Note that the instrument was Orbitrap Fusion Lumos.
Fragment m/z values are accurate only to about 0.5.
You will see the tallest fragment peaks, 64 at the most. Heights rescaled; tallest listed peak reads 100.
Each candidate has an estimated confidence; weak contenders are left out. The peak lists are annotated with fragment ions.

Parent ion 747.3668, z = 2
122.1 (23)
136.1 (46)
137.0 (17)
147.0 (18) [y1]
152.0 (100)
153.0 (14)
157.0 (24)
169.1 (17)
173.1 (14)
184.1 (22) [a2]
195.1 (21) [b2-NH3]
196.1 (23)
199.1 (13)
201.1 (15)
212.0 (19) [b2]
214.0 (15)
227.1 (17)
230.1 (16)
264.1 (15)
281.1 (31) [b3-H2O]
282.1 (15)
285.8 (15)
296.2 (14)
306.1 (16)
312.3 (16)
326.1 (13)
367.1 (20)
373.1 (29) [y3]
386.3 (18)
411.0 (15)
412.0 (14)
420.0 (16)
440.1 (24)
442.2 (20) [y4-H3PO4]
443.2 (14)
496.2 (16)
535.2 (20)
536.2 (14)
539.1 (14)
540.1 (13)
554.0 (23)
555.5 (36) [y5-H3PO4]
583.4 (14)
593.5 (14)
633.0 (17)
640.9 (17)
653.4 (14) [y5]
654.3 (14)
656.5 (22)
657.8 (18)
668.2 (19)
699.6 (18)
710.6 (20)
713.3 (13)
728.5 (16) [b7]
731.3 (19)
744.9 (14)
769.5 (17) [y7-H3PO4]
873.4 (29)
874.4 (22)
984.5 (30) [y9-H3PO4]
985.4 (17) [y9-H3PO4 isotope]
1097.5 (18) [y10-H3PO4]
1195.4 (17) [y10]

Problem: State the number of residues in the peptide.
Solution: 13 residues long.

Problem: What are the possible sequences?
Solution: NPSISQTLLS(ph)PEK
ID confidence: 99%
Close rivals: n/a